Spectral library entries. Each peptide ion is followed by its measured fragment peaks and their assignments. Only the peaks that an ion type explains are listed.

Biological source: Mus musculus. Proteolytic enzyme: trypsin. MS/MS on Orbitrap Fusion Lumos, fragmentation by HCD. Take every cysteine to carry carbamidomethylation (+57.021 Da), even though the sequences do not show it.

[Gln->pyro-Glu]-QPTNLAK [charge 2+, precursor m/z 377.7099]
129.103	53	y1-H2O
130.087	35	y1-NH3
147.113	85	y1
181.098	70	a2
188.104	7	internal TN-CO
200.139	19	y2-H2O
209.093	84	b2
216.099	45	internal TN
218.151	100	y2
228.133	15	internal NL
313.680	8	y6-NH3++
322.193	10	y6++
329.183	19	internal TNL
331.236	48	y3
396.188	14	a4
406.175	9	b4-H2O
424.186	34	b4
428.252	26	y4-NH3
445.279	47	y4
529.305	32	y5-NH3
537.267	28	b5
546.327	70	y5
Confidence: very strong

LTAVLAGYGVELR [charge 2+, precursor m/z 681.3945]
136.076	4	imm Y
143.118	4	internal AV-CO
171.113	4	internal AV
173.092	3	internal TA
175.120	5	y1
185.165	3	internal VL-CO
187.145	8	a2
197.129	13	b2-H2O
213.160	3	internal VL
215.140	10	b2
268.167	44	b3-H2O
272.161	10	internal TAV
284.199	5	internal AVL
286.177	10	b3
288.204	8	y2
357.253	17	a4
367.235	5	b4-H2O
385.246	22	b4
417.248	4	y3
480.320	3	b5-H2O
498.332	4	b5
573.338	18	y5
736.403	16	y6
793.423	85	y7
864.461	100	y8
977.545	89	y9
1076.615	20	y10
1147.649	29	y11
1248.695	3	y12
Confidence: very strong

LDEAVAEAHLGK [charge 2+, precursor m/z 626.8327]
201.087	8	internal EA
201.124	12	a2
204.136	11	y2
229.119	42	b2
245.077	8	internal DE
300.156	6	internal EAV
316.114	23	internal DEA
317.220	11	y3
358.162	24	b3
409.183	4	internal AEAH
411.190	7	b4-H2O
415.183	8	internal DEAV
429.199	34	b4
454.282	10	y4
500.271	6	a5
503.772	15	y10-H2O++
512.774	12	y10++
525.317	15	y5
528.270	7	b5
570.290	10	y11++
599.305	4	b6
654.360	21	y6
707.385	5	y7-H2O
725.397	100	y7
824.466	58	y8
895.502	36	y9
936.441	7	b9
1006.538	5	y10-H2O
1024.546	19	y10
1106.545	3	b11
1139.570	17	y11
Confidence: very strong

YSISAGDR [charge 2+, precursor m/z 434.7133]
136.076	70	imm Y
175.119	33	y1
223.109	40	a2
251.104	25	b2
347.168	14	y3
418.203	26	y4
505.238	100	y5
618.324	59	y6
705.354	85	y7
Confidence: very strong

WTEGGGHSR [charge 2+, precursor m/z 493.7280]
110.071	5	imm H
159.092	41	imm W
175.117	9	y1
260.139	13	a2
288.133	15	b2
341.158	12	y7-H2O++
485.214	100	p-NH3++
570.272	50	y6
681.313	18	y7-H2O
699.320	97	y7
800.369	63	y8
Confidence: very strong